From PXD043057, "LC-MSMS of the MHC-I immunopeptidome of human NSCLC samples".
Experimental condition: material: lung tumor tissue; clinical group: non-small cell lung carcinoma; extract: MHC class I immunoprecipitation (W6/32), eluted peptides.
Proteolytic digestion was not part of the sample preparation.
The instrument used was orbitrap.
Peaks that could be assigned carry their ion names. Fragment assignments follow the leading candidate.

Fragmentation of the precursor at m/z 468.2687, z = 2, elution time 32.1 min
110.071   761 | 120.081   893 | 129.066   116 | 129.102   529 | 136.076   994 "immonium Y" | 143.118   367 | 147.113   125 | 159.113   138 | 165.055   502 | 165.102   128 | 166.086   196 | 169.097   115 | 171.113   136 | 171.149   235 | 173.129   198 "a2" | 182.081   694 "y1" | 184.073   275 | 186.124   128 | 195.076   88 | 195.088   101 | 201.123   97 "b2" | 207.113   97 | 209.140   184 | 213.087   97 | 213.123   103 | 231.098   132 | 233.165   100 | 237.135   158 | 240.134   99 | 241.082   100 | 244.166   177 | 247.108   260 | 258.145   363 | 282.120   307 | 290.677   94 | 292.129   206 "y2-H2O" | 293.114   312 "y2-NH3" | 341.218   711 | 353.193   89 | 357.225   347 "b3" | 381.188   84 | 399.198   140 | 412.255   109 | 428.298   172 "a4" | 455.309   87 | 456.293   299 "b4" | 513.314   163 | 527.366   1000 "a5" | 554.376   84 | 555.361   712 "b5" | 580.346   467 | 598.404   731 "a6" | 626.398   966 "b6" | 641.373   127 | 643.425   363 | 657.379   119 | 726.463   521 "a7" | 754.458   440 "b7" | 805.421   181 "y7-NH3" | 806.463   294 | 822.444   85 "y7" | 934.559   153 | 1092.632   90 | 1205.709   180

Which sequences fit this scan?
  LSRVVAQY, probability 0.99

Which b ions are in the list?
b2, b3, b4, b5, b6 and b7.

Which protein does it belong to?
Superkiller complex protein 3 (SKIC3, Q6PGP7), residues 1199 to 1206.

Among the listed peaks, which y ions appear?
y1 and y7.